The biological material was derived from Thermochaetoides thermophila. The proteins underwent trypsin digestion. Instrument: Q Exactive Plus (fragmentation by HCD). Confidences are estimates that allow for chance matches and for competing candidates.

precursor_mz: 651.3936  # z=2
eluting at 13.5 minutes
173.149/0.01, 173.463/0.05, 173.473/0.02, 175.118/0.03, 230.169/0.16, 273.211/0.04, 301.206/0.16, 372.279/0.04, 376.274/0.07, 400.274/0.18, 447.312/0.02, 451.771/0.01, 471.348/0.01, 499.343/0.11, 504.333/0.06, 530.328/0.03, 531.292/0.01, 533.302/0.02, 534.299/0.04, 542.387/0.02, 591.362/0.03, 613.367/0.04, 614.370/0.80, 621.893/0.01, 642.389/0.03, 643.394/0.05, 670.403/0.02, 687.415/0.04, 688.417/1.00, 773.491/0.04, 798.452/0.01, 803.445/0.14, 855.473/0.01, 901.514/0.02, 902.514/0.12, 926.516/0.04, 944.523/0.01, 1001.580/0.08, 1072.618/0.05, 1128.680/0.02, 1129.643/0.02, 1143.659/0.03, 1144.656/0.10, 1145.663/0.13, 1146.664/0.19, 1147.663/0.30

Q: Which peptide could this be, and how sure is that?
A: [TMT6plex]-AVVDPSGAK[TMT6plex] 99%

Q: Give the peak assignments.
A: 230.169 = whole tag, 273.211 = a1, 301.206 = b1, 372.279 = a2, 376.274 = y1, 400.274 = b2, 447.312 = y2, 471.348 = a3, 499.343 = b3, 504.333 = y3, 591.362 = y4, 614.370 = b4, 642.389 = precursor-H2O++, 670.403 = y5-H2O, 688.417 = y5, 798.452 = b6, 803.445 = y6, 855.473 = b7, 902.514 = y7, 926.516 = b8, 1001.580 = y8

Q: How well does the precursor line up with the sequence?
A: Error in ppm: -2.3 (calculated m/z 651.3951).

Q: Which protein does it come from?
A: acetylornithine transaminase (CTHT_0015760, G0S227, Chaetomium thermophilum), residues 172 to 180.